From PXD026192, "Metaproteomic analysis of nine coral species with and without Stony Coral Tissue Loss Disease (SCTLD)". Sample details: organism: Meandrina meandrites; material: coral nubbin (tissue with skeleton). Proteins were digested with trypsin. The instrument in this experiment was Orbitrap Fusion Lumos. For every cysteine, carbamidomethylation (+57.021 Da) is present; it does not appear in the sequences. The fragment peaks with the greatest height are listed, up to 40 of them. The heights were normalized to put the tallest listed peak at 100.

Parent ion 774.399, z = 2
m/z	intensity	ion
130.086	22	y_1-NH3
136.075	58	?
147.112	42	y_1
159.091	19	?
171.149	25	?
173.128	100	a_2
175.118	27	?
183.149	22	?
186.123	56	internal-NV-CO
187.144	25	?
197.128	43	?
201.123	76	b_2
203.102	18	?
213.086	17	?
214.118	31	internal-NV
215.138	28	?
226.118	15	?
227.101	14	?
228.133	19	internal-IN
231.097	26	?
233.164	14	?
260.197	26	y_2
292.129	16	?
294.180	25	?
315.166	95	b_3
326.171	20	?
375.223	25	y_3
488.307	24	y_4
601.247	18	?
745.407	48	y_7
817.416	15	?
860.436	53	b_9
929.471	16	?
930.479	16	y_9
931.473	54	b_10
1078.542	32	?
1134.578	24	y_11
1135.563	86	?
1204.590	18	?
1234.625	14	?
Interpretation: SINVGFANGAEIDLK, 90%
Modified residues: none
Formula: C68H110N18O23
Bond coverage: 11 of 14
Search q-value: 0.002
Observed mass: 1546.783 Da